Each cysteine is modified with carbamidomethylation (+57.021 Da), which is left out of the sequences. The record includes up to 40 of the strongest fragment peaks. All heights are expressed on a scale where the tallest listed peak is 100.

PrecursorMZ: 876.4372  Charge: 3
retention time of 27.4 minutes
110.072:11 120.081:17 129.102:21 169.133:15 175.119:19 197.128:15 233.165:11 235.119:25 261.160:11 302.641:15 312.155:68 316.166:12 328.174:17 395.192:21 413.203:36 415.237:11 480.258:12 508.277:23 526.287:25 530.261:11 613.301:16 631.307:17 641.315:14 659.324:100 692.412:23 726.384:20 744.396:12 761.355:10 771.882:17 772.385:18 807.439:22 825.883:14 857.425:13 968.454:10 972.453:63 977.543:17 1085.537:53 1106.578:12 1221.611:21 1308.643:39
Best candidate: GNRPLFGDDLPHSDEVADVLGTFR
P(correct): 99%
Formula: C115H175N33O38
Monoisotopic mass: 2626.2776 Da
Error: +4.6 ppm
Bond coverage: 12 of 23
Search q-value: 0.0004
Source protein: phosphoenolpyruvate carboxylase (LOC100842943, I1HD61)
Location: 532-555
Neutral mass: 2626.290 Da
Fragment ions: 110.07: Imm-H; 120.08: Imm-F; 175.12: y(1); 233.17: int(LF-CO); 235.12: int(PH); 261.16: int(LF); 328.17: b(3); 415.24: int(PLFG); 480.26: y(4); 530.26: int(PLFGD); 692.41: y(6); 761.36: b(14)^2; 771.88: y(14)^2; 772.39: y(14)^2 13C; 807.44: y(7); 825.88: b(15)^2; 857.43: b(8); 968.45: b(18)^2; 972.45: b(9); 977.54: y(9); 1085.54: b(10); 1106.58: y(10); 1221.61: y(11); 1308.64: y(12)

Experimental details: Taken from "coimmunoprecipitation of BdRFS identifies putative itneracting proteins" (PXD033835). Species: Brachypodium distachyon. Sample details: material: leaf; health: healthy; extract: co-immunoprecipitation eluate, in-gel trypsin digest. Digestion of the proteins employed trypsin. The peptide ions were fragmented by HCD; the mass spectrometer was Q Exactive HF.